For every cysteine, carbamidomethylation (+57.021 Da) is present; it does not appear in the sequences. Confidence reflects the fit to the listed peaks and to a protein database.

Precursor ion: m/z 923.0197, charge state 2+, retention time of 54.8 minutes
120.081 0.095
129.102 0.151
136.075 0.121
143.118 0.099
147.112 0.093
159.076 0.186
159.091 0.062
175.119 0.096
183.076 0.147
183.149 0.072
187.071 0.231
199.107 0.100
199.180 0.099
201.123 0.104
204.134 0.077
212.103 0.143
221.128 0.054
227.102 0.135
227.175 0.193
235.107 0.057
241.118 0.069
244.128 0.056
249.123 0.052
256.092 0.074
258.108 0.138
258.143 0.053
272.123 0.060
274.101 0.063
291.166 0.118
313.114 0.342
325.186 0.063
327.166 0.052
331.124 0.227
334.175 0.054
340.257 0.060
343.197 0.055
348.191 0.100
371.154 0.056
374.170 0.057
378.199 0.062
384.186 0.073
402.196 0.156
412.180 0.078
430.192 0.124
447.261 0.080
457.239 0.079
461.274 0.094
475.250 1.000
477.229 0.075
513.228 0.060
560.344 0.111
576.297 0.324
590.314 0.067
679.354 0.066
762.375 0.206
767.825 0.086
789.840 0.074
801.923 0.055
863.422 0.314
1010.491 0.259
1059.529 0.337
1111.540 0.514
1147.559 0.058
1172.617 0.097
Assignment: LLIYAVLPTGDVIGDSAK - 0.90
PTMs: none
Bond coverage: 7 of 17
Source protein: Alpha-2-macroglobulin (A2M, P01023)
Protein positions: 540-557
Taxon: Homo sapiens
Observed mass: 1844.025 Da
Residues whose order the peaks leave open: Y4-V6, P8-V12, G14-A17
Peak assignments: 147.112 (y1); 477.229 (y5); 590.314 (y6); 1059.529 (y11); 1172.617 (y12); 227.175 (b2); 340.257 (b3); 129.102 (y1-18); 201.123 (y2-17); 402.196 (y4-18); 199.180 (a2); 136.075 (imm(Y))

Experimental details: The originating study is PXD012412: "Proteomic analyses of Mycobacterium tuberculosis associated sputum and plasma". The study covers Mycobacterium tuberculosis and Homo sapiens. Proteins were digested with trypsin. The instrument was Q Exactive, and the fragmentation method was HCD.